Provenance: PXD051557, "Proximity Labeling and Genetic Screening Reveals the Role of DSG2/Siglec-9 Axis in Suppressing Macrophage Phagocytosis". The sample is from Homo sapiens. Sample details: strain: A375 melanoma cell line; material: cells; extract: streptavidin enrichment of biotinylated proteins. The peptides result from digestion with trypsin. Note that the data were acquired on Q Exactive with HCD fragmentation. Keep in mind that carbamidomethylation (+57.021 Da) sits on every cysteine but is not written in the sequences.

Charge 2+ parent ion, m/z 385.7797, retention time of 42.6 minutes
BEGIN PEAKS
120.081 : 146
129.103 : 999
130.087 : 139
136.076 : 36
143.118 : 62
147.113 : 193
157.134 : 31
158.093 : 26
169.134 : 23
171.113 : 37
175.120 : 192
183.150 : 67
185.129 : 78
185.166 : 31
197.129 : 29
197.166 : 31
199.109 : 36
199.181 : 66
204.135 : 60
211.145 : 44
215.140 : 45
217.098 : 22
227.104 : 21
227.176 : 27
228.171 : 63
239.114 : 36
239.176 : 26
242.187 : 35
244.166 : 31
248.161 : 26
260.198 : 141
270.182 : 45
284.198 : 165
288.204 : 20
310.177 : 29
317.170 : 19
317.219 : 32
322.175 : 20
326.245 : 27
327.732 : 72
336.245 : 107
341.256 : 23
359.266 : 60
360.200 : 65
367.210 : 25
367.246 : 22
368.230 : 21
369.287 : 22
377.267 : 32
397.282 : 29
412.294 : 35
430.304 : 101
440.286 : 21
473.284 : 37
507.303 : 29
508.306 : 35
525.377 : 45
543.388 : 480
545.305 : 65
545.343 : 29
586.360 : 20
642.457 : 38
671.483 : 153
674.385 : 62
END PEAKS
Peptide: VKLAVLK
P(correct): 90%
Formula: C37H71N9O8; Calculated mass: 769.5426 Da; Precursor error: +3.0 ppm; Intensity explained: 60%; Measured neutral mass: 769.545 Da
Peak identities:
y1 +K	147.113
y2 +L	260.198
y3 +V	359.266
y4 +A	430.304
y5 +L	543.388
y6 +K	671.483
y6(2+)	336.245
b2 +VK	228.171
b3 +L	341.256
b4 +A	412.294
y1-H2O	129.103
y1-NH3	130.087
y2-H2O	242.187
y6-NH3(2+)	327.732
b2-NH3	211.145
parent-NH3(2+)	377.267
int. LAV	284.198
int. LAVL	397.282